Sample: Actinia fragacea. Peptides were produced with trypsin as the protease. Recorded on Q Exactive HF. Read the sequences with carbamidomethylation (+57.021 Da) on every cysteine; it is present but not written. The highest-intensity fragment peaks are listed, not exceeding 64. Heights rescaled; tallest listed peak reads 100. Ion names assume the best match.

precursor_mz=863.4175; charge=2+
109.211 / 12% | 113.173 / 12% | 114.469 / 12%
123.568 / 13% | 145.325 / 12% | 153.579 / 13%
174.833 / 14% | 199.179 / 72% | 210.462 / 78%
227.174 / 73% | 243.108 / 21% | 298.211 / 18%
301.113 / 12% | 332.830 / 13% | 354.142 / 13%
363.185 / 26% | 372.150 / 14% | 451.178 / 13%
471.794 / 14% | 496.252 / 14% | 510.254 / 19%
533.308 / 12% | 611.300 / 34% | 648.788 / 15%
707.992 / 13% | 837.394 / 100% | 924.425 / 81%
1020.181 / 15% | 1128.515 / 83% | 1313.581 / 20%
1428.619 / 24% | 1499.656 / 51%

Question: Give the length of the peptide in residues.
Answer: Residues: 16.

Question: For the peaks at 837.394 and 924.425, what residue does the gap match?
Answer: The difference is 87.031, which corresponds to serine (S), residue mass 87.032.

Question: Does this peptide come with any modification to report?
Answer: No modification to report.

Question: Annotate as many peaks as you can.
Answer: 199.179 = a2 | 227.174 = b2 | 243.108 = int. GQG | 298.211 = b3 | 301.113 = int. DGQ | 363.185 = y3 | 372.150 = int. ADGQ | 510.254 = y4 | 611.300 = y5 | 648.788 = y12-NH3^2 | 837.394 = y7 | 924.425 = y8 | 1128.515 = y10 | 1428.619 = y13 | 1499.656 = y14

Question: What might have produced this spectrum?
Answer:
  LLADGQGFSPETFTDK (prob. 99%)

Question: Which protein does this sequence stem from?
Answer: Calnexin-like (LOC116292589, A0A6P8HHA9, Actinia tenebrosa), residues 183 to 198.

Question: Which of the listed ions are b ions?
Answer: b2 and b3.

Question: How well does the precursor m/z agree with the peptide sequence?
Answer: The error is -3.1 ppm, given a calculated m/z of 863.4201.

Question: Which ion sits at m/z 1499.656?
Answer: mz=1499.656; ion=y14; description=the last 14 residues (ADGQGFSPETFTDK), charge 1+